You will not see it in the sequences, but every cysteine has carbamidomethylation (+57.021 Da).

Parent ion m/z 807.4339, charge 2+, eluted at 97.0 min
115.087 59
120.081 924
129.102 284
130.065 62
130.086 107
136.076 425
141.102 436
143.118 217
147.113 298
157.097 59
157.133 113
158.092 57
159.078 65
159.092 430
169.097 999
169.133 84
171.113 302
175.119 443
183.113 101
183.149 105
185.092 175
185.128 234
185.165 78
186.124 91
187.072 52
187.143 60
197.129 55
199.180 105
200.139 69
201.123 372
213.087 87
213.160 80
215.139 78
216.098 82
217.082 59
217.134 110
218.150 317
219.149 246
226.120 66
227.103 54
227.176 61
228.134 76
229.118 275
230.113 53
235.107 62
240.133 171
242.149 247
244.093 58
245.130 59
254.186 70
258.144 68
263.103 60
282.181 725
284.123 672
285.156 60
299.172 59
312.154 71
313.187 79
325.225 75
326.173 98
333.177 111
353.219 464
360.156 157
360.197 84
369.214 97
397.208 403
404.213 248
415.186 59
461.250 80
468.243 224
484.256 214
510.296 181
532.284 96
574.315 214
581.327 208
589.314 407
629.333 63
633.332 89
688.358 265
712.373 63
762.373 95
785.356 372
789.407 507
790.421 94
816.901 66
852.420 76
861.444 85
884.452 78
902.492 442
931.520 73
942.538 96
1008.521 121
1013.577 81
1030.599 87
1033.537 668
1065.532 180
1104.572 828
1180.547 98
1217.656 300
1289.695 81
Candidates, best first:
  IDPALAMLTNGLADAK	99%
Modified residues: none; Chemical formula: C70H120N18O23S; Calculated mass: 1612.8494 Da; Bond coverage: 13 of 15; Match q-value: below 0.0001; From protein: STI1 domain-containing protein (PANT1444_LOCUS3404, A0A7S0E4X2); Residues: 98-113; Taxon: Phaeocystis antarctica; Residues the ladder does not order: I1-D2, G11-L12
Annotation: 129.102 [y1-H2O]; 130.086 [y1-NH3]; 147.113 [y1]; 200.139 [y2-H2O]; 201.123 [a2]; 218.150 [y2]; 229.118 [b2]; 242.149 [internal-GLA]; 282.181 [internal-PAL]; 284.123 [internal-DPA]; 285.156 [internal-NGL]; 326.173 [b3]; 333.177 [y3]; 353.219 [internal-PALA]; 369.214 [a4]; 397.208 [b4]; 404.213 [y4]; 484.256 [internal-PALAM]; 510.296 [b5]; 574.315 [y6]; 581.327 [b6]; 688.358 [y7]; 712.373 [b7]; 789.407 [y8]; 902.492 [y9]; 1033.537 [y10]; 1104.572 [y11]; 1217.656 [y12]

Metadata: The biological material was derived from Phaeocystis antarctica. Peptides were produced with trypsin as the protease. Recorded on Q Exactive.